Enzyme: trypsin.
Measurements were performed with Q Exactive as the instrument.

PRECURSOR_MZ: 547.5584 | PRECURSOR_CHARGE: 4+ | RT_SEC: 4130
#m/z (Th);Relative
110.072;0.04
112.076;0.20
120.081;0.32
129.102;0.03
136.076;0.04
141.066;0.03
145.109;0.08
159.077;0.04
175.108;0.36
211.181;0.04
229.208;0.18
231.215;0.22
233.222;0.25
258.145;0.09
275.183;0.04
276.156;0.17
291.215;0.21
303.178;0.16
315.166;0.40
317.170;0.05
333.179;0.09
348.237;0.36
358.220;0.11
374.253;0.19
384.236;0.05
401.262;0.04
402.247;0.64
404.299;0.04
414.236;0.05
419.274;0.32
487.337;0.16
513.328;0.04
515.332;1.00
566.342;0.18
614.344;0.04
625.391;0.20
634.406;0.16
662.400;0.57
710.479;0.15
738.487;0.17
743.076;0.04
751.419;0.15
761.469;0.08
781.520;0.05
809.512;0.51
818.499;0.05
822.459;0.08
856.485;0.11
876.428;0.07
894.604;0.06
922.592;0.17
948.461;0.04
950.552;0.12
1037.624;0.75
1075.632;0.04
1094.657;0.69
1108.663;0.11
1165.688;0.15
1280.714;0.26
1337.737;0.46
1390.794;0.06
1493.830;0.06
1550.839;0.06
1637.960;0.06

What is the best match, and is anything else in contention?
(itraq4)-RPINIAIDAGN(deam)GVGGAFAGK(itraq4) (prob. 0.98)

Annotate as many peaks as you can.
291.215 is y1, 348.237 is y2, 419.274 is y3, 566.342 is y4, 751.419 is y7, 625.391 is b4, 809.512 is b6, 922.592 is b7, 1037.624 is b8, 1108.663 is b9, 1165.688 is b10, 1280.714 is b11, 1337.737 is b12, 1493.830 is b14, 1550.839 is b15, 401.262 is y3-H2O, 402.247 is y3-NH3, 781.520 is a6, 894.604 is a7, 120.081 is F immonium, 145.109 is cleaved tag

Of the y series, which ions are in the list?
y1, y2, y3, y4 and y7.